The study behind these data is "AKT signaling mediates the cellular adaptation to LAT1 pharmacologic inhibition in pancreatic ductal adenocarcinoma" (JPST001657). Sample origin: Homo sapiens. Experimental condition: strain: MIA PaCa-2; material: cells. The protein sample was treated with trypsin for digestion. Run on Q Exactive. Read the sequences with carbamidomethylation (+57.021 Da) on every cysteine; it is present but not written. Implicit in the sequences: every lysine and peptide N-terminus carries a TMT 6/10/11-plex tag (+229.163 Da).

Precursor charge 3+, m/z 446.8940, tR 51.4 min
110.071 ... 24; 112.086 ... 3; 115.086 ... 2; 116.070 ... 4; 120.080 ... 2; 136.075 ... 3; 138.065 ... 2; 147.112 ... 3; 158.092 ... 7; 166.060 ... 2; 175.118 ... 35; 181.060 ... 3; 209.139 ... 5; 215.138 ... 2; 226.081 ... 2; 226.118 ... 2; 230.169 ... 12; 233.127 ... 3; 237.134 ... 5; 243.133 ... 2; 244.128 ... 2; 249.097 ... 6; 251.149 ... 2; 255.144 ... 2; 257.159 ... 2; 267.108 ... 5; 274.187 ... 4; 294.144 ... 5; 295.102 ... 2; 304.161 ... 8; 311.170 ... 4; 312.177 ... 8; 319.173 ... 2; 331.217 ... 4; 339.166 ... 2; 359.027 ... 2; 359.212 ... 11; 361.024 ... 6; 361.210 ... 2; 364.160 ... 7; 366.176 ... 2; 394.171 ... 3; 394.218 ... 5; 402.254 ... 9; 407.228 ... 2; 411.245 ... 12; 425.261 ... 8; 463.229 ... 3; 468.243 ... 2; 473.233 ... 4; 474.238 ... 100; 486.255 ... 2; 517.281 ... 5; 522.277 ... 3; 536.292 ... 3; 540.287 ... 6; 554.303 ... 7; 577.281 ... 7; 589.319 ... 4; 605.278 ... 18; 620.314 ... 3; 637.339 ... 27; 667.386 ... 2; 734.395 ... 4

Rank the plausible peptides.
#1 EDMPPEHVR - 99%

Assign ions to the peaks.
immonium H 110.071, immonium R-NH3 112.086, y1-NH3 158.092, y1 175.118, int(HV-CO) 209.139, tag ion 230.169, int(HV) 237.134, int(EH-H2O) 249.097, y2-NH3 257.159, int(EH) 267.108, y2 274.187, y5++ 319.173, a1 331.217, b1 359.212, int(PEH) 364.160, int(EHV) 366.176, y3-NH3 394.218, y3 411.245, int(PEHV) 463.229, b2 474.238, y4-H2O 522.277, y4 540.287, a3 577.281, b3 605.278, y5-NH3 620.314, y5 637.339, y6 734.395